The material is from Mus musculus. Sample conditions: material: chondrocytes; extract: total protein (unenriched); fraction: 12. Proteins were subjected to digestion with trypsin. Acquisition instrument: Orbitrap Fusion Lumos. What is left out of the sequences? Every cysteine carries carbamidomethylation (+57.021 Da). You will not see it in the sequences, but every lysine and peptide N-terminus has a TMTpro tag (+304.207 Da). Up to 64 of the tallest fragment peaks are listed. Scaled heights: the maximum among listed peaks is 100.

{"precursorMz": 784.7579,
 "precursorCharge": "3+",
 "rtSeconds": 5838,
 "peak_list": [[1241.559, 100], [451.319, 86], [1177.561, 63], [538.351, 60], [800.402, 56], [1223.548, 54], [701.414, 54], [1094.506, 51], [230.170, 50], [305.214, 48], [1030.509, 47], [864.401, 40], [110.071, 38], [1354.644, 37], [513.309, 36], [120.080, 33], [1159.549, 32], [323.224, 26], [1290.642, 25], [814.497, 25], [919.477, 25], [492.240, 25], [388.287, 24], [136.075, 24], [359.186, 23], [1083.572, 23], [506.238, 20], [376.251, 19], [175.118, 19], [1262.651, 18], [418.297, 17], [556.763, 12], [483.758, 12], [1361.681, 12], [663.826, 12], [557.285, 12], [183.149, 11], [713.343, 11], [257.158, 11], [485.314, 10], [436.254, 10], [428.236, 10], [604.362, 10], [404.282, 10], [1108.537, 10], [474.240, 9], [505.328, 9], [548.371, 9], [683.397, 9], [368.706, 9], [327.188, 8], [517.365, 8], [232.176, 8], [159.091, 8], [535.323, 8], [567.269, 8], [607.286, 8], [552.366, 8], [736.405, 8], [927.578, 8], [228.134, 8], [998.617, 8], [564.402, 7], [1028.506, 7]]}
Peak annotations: {"451.319": "y1", "538.351": "y2", "701.414": "y3", "814.497": "y4", "927.578": "y5", "998.617": "y6", "376.251": "b1", "513.309": "b2", "257.158": "b2²⁺", "359.186": "b4²⁺", "864.401": "b5", "506.238": "b6²⁺", "556.763": "b7²⁺", "1241.559": "b8", "1354.644": "b9", "713.343": "b10²⁺", "683.397": "y3-H2O", "800.402": "b5-CH4SO", "1094.506": "b7-H2O", "1177.561": "b8-CH4SO", "1223.548": "b8-H2O", "1290.642": "b9-CH4SO", "1361.681": "b10-CH4SO", "485.314": "a2", "110.071": "H immonium", "120.080": "F immonium", "136.075": "Y immonium", "305.214": "cleaved tag"}
Ranked matches:
1) AHM[+15.9949]GM[+15.9949]FTELAILYSK, 0.99
Formula: C94[13C]14H172N20[15N]4O29S2
Explained intensity: 65%
Cleavages seen: 13 of 14
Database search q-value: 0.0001
Neutral mass: 2351.252 Da
Order not fixed by the main ion series: M3-G4